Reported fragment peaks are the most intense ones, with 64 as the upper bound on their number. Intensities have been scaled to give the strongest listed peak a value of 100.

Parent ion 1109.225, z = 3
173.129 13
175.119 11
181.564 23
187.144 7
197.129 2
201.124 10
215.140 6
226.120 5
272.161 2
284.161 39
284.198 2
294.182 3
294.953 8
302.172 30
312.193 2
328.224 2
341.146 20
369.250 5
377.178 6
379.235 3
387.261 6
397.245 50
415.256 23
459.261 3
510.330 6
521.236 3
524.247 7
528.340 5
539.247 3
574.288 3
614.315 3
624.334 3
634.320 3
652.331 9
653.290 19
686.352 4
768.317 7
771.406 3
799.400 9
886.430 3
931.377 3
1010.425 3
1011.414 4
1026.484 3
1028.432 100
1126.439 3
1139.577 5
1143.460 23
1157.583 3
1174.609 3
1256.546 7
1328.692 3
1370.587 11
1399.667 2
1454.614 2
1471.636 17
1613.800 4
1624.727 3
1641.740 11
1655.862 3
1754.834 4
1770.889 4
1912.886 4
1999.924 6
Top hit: SITIIPQDPTLFSGTIK(+42.01)TNLDPYDEFSDR
Reliability: confident, 99%
Close rivals: none close
Modified residues: acetylation on K17
Elemental formula: C149H229N35O51
Intensity explained: 84%
Backbone bonds with an ion: 19 of 28
Protein match: ATP-dependent bile acid permease (YBT1, P32386)
Residues: 1457-1485
Species: Saccharomyces cerevisiae
Order not shown by the fragments: S1-I2, P6-F12, G14-T15, S27-D28
Peak identities: y1 (175.119) | y3 (377.178) | y4 (524.247) | y5 (653.290) | y6 (768.317) | y7 (931.377) | y8 (1028.432) | y9 (1143.460) | y10 (1256.546) | y11 (1370.587) | y12 (1471.636) | y13 (1641.740) | y14 (1754.834) | y16 (1912.886) | y17 (1999.924) | y24++ (1399.667) | b2 (201.124) | b3 (302.172) | b4 (415.256) | b5 (528.340) | y8-H2O (1010.425) | y8-NH3 (1011.414) | y9-NH3 (1126.439) | y12-NH3 (1454.614) | y13-NH3 (1624.727) | b3-H2O (284.161) | b4-H2O (397.245) | b5-H2O (510.330) | a2 (173.129) | a4 (387.261) | int IT-CO (187.144) | int IT-H2O (197.129) | int IT (215.140) | int PQ (226.120) | int K(+42.01)T (272.161) | int IK(+42.01) (284.198) | int PTL-H2O (294.182) | int PTL (312.193) | int ITI (328.224) | int PQD (341.146) | int PTLF (459.261) | int PQDPT (539.247) | int PQDPTL (652.331)

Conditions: Sample: Saccharomyces cerevisiae. The study measures how much alanine is wrongly incorporated into yeast proteins when cells express one of 57 alanine tRNAs with altered anticodons. Each strain carries a single-copy plasmid with one tRNA variant under doxycycline induction, and the proteome is analysed by LC-MS/MS to detect substitutions of the codon-specified amino acid by alanine. The sample: material: cells; medium: medium lacking leucine and uracil. Proteins were subjected to digestion with trypsin. The measurements used Orbitrap Eclipse as the mass spectrometer and HCD for fragmentation.